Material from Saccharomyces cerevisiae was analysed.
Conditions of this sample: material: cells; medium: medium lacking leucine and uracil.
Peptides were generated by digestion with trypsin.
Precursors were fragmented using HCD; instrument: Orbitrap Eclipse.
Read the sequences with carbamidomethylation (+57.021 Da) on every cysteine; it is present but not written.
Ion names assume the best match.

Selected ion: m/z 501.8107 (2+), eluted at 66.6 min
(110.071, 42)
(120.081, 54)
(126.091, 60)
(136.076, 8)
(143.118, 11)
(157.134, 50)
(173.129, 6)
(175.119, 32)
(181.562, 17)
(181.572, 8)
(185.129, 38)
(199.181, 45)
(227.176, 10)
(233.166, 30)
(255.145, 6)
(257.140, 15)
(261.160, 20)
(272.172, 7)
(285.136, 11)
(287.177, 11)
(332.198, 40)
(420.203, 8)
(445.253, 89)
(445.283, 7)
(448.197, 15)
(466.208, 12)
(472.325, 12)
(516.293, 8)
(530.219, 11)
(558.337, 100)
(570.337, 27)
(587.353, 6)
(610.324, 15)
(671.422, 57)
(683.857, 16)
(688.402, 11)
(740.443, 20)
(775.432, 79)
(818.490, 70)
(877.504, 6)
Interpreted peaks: {"175.119": "y1", "445.253": "y4", "558.337": "y5", "671.422": "y6", "818.490": "y7", "185.129": "b2", "332.198": "b3", "445.283": "b4", "157.134": "a2", "199.181": "internal LI-28", "227.176": "internal LI", "233.166": "internal LF-28", "261.160": "internal LF", "120.081": "immonium F"}
Peptide candidates:
  ALFLIGVNR, 99%
Elemental formula: C47H79N13O11; Monoisotopic mass: 1001.6022 Da; Precursor mass error: +4.6 ppm; Matched intensity: 59%; Backbone bonds with an ion: 5 of 8; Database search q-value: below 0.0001; Species: Saccharomyces cerevisiae; Observed mass: 1001.607 Da; Residues the ladder does not order: A1-L2, G6-N8